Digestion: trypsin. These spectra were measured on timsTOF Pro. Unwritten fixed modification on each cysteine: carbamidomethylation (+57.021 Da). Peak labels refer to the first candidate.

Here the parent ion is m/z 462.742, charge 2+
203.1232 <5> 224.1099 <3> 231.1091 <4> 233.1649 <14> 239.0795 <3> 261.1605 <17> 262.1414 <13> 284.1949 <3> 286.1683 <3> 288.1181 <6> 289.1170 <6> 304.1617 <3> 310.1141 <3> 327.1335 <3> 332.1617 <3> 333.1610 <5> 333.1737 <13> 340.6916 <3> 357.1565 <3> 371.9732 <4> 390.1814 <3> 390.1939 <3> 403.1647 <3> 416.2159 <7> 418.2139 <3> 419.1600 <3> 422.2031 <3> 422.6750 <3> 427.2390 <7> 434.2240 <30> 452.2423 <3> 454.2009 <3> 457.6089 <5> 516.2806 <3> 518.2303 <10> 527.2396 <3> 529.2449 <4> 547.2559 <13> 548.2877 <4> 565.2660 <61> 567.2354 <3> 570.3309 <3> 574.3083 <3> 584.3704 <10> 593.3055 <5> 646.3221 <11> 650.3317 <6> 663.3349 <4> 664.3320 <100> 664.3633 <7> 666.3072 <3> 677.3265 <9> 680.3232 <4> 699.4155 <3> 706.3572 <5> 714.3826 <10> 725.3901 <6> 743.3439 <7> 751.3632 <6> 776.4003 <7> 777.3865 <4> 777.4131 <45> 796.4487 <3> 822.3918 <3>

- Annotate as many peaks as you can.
  a2 233.1649, b2 261.1605, y2 262.1414, internal TAD 288.1181, internal VMT 332.1617, y3 333.1737, y4-H2O 416.2159, internal MTAD 419.1600, y4 434.2240, y5-H2O 547.2559, y5 565.2660, b5-H2O 574.3083, y6-H2O 646.3221, y6 664.3320, y7 777.4131

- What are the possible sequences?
  FLVMTADK (prob. 0.90)

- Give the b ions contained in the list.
  b2.